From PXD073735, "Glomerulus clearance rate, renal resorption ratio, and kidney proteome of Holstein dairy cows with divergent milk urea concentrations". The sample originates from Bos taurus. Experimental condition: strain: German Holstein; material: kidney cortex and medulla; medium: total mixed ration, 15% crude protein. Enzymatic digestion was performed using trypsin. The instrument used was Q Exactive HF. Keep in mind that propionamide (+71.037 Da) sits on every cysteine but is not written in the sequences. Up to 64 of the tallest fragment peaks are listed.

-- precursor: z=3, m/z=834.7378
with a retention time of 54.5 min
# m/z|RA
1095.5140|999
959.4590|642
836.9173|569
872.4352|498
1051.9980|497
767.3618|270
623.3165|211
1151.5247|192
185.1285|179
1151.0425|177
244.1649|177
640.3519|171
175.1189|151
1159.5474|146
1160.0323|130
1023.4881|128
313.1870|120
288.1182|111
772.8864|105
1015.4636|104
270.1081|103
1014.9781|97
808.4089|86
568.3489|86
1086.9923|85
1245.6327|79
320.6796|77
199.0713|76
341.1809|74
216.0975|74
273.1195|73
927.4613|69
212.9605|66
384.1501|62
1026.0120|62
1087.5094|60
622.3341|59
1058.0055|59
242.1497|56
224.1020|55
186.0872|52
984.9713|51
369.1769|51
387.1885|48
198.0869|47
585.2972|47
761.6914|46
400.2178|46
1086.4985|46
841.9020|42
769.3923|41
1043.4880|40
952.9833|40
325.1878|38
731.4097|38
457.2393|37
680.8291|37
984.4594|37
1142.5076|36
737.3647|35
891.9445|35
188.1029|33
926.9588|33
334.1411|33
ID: ALQSGQCAGAALDVFTEEPPRDR
Conf.: 0.99
Elemental formula: C105H168N32O37S; Error: -2.1 ppm; Backbone bonds with an ion: 15 of 22; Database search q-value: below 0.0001; Source protein: D-3-phosphoglycerate dehydrogenase (PHGDH, Q5EAD2); Protein positions: 248-270; Species: Bos taurus; Precursor neutral mass: 2501.192 Da; Order taken from the database: A1-L2, V14-E17, P19-D22
Explained peaks: 175.12 (y1) | 185.13 (b2) | 186.09 (GQ internal) | 188.10 (QS-CO internal) | 198.09 (QS-H2O internal) | 216.10 (QS internal) | 242.15 (LQ internal) | 273.12 (y2-NH3) | 313.19 (b3) | 320.68 (y5²⁺) | 400.22 (b4) | 457.24 (b5) | 585.30 (b6) | 623.32 (y10²⁺) | 640.35 (y5) | 680.83 (y11²⁺) | 737.36 (y12²⁺) | 769.39 (y6) | 772.89 (y13²⁺) | 808.41 (y14²⁺) | 836.92 (y15²⁺) | 872.44 (y16²⁺) | 959.46 (y17²⁺) | 1014.98 (y18-NH3²⁺) | 1023.49 (y18²⁺) | 1043.49 (y19-NH3²⁺) | 1052.00 (y19²⁺) | 1086.99 (y20-NH3²⁺) | 1095.51 (y20²⁺) | 1159.55 (y21²⁺) | 1245.63 (y10)